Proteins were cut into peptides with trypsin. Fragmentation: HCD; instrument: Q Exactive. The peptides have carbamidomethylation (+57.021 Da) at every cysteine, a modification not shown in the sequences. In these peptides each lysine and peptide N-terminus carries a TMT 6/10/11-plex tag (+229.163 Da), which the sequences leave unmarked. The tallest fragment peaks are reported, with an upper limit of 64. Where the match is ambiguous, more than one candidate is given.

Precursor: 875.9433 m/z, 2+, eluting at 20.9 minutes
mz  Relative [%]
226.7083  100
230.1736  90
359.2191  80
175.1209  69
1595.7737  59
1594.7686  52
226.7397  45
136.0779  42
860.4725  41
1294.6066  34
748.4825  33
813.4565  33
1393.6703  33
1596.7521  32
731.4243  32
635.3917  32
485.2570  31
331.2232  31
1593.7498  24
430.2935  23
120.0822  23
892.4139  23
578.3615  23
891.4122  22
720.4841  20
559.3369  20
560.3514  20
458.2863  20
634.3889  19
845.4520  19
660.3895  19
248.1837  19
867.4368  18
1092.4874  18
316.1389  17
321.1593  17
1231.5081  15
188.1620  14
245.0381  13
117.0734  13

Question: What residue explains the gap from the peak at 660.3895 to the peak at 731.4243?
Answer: A gap of 71.0348 fits alanine (A), residue mass 71.0371.

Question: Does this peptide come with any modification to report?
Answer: No, nothing to report.

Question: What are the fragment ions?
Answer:
mz,ion
175.1209,y1 +R
485.2570,y3 +FY
891.4122,y6 +YNE
359.2191,b1 +E
458.2863,b2 +V
559.3369,b3 +T
660.3895,b4 +T
731.4243,b5 +A
860.4725,b6 +E
321.1593,y2-NH3
331.2232,a1
430.2935,a2
867.4368,prec-NH3 2+
120.0822,immonium F
136.0779,immonium Y
230.1736,intact tag
892.4139,y6 iso1

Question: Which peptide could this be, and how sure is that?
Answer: EVTTAEYNEFYR [99%]

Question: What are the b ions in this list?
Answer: b1, b2, b3, b4, b5 and b6.

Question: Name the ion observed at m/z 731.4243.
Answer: The peak at m/z 731.4243 belongs to b5, i.e. the first 5 residues (EVTTA), charge 1+.